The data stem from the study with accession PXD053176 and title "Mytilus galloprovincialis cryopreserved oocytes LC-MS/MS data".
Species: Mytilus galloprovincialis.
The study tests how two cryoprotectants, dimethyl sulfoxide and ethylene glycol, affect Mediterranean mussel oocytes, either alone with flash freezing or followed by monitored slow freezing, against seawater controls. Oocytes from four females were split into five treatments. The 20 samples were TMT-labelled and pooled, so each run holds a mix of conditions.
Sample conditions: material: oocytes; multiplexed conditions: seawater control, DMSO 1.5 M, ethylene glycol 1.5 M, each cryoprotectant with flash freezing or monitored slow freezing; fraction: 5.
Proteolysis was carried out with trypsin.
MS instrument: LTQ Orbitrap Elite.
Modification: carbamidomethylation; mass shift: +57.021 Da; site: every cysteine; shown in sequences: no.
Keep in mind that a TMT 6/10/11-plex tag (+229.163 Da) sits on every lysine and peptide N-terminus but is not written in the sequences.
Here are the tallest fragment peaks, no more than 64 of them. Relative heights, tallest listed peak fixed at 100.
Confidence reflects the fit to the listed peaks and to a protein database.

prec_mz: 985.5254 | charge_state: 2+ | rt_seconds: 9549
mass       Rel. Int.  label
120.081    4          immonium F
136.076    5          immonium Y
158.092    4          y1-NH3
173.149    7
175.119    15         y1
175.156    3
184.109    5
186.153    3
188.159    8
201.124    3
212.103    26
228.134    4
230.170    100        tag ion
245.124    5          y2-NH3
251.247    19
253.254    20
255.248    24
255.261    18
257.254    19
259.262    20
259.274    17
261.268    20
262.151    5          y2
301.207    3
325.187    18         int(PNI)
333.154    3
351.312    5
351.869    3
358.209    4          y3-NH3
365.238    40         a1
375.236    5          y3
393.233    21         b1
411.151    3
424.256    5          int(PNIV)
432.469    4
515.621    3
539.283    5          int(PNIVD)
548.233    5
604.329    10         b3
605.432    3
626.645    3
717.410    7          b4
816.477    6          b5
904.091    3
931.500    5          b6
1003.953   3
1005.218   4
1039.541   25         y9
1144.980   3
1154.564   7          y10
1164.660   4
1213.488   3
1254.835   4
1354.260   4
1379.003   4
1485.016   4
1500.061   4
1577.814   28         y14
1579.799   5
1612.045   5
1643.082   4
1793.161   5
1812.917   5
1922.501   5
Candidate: YPNIVDETTFSVLSR, very strong, 99%
Calculated mass: 1969.0359 Da
Intensity explained: 50%
Bonds covered: 8 of 14
Neutral mass: 1969.036 Da
Stretches of unproven order: P2-N3, E7-V12